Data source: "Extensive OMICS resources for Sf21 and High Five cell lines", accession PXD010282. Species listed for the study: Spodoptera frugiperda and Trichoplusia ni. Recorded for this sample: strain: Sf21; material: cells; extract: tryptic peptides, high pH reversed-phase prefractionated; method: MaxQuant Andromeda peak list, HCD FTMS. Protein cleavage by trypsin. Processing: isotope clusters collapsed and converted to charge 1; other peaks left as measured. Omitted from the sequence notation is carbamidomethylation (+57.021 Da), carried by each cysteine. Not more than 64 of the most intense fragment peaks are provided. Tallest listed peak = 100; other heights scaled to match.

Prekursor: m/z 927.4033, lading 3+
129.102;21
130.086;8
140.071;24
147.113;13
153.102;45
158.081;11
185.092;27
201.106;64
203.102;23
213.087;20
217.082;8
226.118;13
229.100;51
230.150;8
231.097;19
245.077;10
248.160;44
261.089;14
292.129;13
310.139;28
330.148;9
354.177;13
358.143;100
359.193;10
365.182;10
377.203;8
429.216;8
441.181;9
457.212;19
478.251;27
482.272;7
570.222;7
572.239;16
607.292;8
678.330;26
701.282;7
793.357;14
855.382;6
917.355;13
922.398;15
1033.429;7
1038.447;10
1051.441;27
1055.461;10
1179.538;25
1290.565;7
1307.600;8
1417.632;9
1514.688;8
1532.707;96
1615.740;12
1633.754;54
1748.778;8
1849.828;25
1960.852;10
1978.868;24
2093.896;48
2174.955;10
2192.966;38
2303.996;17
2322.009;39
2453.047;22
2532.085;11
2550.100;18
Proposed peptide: ETPMEVDETDTPQQKEEDAETETK
Confidence in the match: secure, 99%
Mods: none
Calculated mass: 2779.1866 Da
Backbone bonds with an ion: 21 of 23
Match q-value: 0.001
Order not shown by the fragments: E1-T2, P12-Q13
Peak identities: {"147.113": "y1", "248.160": "y2", "377.203": "y3", "478.251": "y4", "607.292": "y5", "678.330": "y6", "793.357": "y7", "922.398": "y8", "1051.441": "y9", "1179.538": "y10", "1307.600": "y11", "1532.707": "y13", "1633.754": "y14", "1748.778": "y15", "1849.828": "y16", "1978.868": "y17", "2093.896": "y18", "2192.966": "y19", "2322.009": "y20", "2453.047": "y21", "2550.100": "y22", "231.097": "b2", "129.102": "y1-H2O", "130.086": "y1-NH3", "230.150": "y2-H2O", "359.193": "y3-H2O", "1033.429": "y9-H2O", "1290.565": "y11-NH3", "1417.632": "y12-H2O", "1514.688": "y13-H2O", "1615.740": "y14-H2O", "1960.852": "y17-H2O", "1038.447": "y18-H2O++", "2174.955": "y19-H2O", "2303.996": "y20-H2O", "2532.085": "y22-H2O", "213.087": "b2-H2O", "310.139": "b3-H2O", "441.181": "b4-H2O", "570.222": "b5-H2O", "203.102": "a2", "201.106": "internal PM-CO", "217.082": "internal TD", "226.118": "internal PQ", "229.100": "internal PM", "245.077": "internal DE", "261.089": "internal ME", "330.148": "internal TPM", "354.177": "internal PQQ", "358.143": "internal PME", "457.212": "internal PMEV", "482.272": "internal PQQK", "572.239": "internal PMEVD", "701.282": "internal PMEVDE"}